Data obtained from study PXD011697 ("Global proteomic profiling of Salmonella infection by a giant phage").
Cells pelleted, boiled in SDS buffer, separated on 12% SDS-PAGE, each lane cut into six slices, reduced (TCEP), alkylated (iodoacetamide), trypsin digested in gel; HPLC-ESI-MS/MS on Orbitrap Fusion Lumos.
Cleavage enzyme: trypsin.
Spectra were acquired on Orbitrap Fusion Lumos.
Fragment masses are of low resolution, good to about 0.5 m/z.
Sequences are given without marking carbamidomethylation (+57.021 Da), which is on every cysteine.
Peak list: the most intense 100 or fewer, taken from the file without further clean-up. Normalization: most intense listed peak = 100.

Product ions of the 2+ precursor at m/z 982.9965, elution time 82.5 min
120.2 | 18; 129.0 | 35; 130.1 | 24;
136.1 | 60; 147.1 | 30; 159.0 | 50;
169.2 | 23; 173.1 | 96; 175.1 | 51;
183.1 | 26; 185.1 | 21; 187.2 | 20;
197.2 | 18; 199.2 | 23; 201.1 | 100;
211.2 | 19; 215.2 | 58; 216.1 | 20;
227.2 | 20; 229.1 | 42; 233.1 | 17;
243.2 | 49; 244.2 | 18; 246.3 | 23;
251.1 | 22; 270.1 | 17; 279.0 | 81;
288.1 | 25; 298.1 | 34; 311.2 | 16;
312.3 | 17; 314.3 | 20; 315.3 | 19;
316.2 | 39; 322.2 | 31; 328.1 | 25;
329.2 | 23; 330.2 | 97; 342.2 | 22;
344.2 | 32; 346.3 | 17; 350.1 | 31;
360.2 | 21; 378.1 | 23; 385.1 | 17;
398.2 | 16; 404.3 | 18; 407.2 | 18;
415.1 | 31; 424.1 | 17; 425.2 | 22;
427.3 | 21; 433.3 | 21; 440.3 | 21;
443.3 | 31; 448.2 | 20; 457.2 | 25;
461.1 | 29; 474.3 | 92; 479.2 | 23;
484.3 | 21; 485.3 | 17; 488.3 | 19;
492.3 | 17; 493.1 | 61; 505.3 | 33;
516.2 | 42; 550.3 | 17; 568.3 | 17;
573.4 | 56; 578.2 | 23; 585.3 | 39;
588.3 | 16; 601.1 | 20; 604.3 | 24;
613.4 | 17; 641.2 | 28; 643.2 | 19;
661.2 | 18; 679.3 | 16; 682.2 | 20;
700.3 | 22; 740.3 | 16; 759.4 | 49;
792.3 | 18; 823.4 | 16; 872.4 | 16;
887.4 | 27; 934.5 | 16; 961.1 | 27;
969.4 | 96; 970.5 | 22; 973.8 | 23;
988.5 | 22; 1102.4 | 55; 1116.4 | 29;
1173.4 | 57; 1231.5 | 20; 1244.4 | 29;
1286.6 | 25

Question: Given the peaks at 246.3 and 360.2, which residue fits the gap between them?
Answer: Subtraction gives 113.9, which matches the residue mass of asparagine (N) (114.0).

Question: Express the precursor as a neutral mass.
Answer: With 1.00728 as the proton mass, (m/z − 1.00728) × 2 = 1963.978 Da.

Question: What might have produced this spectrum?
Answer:
1) TVEWYLANTQWVNNVK: near certain

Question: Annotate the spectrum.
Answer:
imm(Y)	136.1
y1	147.1
imm(W)	159.0
a2	173.1
b2-18	183.1
b2	201.1
y2	246.3
b3	330.2
y3-18	342.2
y3	360.2
y4-17	457.2
y4	474.3
a4	488.3
b4	516.2
y5	573.4
b5-18	661.2
b5	679.3
y6	759.4
b6	792.3
y7	887.4
y8	988.5
y9	1102.4
y10	1173.4
y11	1286.6

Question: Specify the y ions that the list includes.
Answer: y1, y2, y3, y4, y5, y6, y7, y8, y9, y10 and y11.

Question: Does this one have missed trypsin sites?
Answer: Zero.

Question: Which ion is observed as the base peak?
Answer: That peak, m/z 201.1, is b2: the first 2 residues (TV), charge 1+.

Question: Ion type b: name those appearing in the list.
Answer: b2, b3, b4, b5 and b6.